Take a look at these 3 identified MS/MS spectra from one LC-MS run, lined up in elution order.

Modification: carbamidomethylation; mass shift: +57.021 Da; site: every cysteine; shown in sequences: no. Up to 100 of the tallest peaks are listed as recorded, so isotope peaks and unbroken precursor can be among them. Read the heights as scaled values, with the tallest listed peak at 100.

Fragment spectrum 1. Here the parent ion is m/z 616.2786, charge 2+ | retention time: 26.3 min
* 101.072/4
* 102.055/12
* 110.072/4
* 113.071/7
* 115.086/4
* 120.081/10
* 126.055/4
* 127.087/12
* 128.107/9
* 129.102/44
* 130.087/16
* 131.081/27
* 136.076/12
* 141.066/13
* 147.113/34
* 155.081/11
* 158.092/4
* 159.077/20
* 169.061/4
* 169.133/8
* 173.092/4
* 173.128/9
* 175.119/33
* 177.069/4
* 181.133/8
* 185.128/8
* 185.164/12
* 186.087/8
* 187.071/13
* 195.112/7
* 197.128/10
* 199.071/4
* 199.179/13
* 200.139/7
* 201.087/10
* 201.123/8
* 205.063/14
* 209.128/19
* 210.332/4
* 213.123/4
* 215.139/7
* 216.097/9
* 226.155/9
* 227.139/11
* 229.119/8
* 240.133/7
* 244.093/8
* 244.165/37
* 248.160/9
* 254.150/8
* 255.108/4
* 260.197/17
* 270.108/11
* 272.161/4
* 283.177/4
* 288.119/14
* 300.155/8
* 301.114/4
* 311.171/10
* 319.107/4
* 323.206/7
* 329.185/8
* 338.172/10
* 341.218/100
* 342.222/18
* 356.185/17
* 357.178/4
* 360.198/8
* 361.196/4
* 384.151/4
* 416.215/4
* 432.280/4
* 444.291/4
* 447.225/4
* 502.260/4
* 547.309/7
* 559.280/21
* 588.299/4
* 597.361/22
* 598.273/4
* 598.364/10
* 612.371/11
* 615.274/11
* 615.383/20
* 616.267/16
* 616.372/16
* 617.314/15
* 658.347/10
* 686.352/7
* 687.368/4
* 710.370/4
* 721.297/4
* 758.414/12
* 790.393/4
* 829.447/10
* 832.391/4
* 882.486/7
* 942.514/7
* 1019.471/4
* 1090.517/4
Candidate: SAESM(ox)YDALTK
Confidence: very high, 99%
Calculated monoisotopic mass: 1230.5438 Da; Precursor error: -1.0 ppm; Intensity explained: 21%; Bonds covered: 7 of 10; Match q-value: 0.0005; Source protein: Clp R domain-containing protein (PTTT1_LOCUS43589, A0A8J9SDY3)
Fragment matches:
* 147.113 = y1
* 248.160 = y2
* 432.280 = y4
* 547.309 = y5
* 710.370 = y6
* 159.077 = b2
* 288.119 = b3
* 129.102 = y1-H2O
* 130.087 = y1-NH3
* 141.066 = b2-H2O
* 270.108 = b3-H2O
* 131.081 = a2
* 102.055 = immonium E
* 136.076 = immonium Y

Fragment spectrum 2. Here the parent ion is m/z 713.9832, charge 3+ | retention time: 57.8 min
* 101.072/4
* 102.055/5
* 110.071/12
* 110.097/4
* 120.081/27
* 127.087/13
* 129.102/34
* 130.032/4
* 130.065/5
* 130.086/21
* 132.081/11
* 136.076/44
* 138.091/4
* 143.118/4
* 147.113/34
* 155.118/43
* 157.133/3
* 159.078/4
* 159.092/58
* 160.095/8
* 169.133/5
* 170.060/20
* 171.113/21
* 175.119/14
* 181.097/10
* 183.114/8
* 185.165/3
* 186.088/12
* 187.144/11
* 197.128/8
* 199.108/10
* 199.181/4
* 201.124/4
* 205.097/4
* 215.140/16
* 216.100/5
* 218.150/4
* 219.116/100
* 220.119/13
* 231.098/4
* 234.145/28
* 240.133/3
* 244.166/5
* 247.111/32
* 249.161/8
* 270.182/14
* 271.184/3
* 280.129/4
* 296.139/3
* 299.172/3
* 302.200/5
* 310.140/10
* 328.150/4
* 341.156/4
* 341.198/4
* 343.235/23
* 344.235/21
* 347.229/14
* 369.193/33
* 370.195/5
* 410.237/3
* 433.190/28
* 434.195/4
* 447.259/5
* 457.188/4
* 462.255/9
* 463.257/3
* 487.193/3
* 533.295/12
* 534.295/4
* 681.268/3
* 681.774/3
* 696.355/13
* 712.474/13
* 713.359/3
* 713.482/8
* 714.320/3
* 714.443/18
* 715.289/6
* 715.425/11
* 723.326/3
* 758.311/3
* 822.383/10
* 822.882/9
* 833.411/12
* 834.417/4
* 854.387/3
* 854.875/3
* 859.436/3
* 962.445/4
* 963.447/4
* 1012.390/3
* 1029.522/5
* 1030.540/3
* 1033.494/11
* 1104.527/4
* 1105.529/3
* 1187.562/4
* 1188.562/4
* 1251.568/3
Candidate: M(ox)VWPTEEM(ox)AAEHYADLSK
Confidence: very high, 99%
Calculated monoisotopic mass: 2138.9289 Da; Precursor error: -0.5 ppm; Intensity explained: 59%; Bonds covered: 12 of 17; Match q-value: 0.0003; Source protein: Nucleoside diphosphate kinase (PTTT1_LOCUS5906, A0A8J9X075)
Fragment matches:
* 147.113 = y1
* 234.145 = y2
* 347.229 = y3
* 462.255 = y4
* 533.295 = y5
* 696.355 = y6
* 833.411 = y7
* 1033.494 = y9
* 1104.527 = y10
* 1251.568 = y11
* 854.387 = y15++
* 247.111 = b2
* 433.190 = b3
* 129.102 = y1-H2O
* 130.086 = y1-NH3
* 1187.562 = y11-CH4SO
* 822.383 = y15-CH4SO++
* 183.114 = b2-CH4SO
* 369.193 = b3-CH4SO
* 219.116 = a2
* 171.113 = internal PT-CO
* 181.097 = internal PT-H2O
* 199.108 = internal PT
* 201.124 = internal LS
* 231.098 = internal TE
* 310.140 = internal PTE-H2O
* 328.150 = internal PTE
* 487.193 = internal HYAD
* 102.055 = immonium E
* 110.071 = immonium H
* 136.076 = immonium Y
* 159.092 = immonium W
* 160.095 = immonium W isotope
* 220.119 = a2 isotope
* 370.195 = b3-CH4SO isotope
* 434.195 = b3 isotope
* 463.257 = y4 isotope
* 534.295 = y5 isotope
* 822.882 = y15-CH4SO++ isotope
* 834.417 = y7 isotope
* 1105.529 = y10 isotope
* 1188.562 = y11-CH4SO isotope

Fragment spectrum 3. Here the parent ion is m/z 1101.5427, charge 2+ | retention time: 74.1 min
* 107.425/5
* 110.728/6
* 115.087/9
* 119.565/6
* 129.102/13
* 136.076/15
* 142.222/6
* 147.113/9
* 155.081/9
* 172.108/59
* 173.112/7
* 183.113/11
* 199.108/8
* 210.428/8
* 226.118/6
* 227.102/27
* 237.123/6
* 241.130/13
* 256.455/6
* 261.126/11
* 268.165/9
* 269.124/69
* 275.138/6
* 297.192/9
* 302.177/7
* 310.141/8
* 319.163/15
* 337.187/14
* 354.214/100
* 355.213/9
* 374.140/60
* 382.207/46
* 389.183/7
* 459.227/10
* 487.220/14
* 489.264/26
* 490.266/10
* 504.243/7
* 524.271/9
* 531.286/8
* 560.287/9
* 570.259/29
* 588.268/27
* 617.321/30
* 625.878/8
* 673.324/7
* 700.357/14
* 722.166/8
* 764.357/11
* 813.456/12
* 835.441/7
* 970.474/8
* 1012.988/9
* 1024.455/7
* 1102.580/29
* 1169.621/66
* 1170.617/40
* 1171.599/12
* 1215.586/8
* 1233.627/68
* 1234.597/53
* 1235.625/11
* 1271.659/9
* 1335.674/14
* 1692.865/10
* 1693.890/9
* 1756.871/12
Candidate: GGPGLPEM(ox)LTPTSAIM(ox)GAGLGDK
Confidence: high, 90%
Calculated monoisotopic mass: 2201.0708 Da; Precursor error: +0.0 ppm; Intensity explained: 42%; Bonds covered: 8 of 22; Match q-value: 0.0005; Source protein: dihydroxy-acid dehydratase (PHATRDRAFT_20547, B7G0B2)
Fragment matches:
* 147.113 = y1
* 319.163 = y3
* 489.264 = y5
* 617.321 = y7
* 764.357 = y8
* 1233.627 = y13
* 269.124 = b4
* 382.207 = b5
* 129.102 = y1-H2O
* 700.357 = y8-CH4SO
* 1215.586 = y13-H2O
* 1756.871 = y18-CH4SO
* 241.130 = a4
* 354.214 = a5
* 268.165 = internal PGL
* 389.183 = internal AIM(ox)G
* 459.227 = internal M(ox)LTP
* 487.220 = internal LPEM(ox)
* 588.268 = internal PEM(ox)LT
* 490.266 = y5 isotope

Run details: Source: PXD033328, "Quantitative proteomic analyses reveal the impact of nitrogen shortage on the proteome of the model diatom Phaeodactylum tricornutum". Biological source: Phaeodactylum tricornutum. Recorded for this sample: strain: Pt1 CCMP2561; material: cells; time: 7 days. Protein cleavage by trypsin. How were the spectra acquired? On Q Exactive HF, using HCD.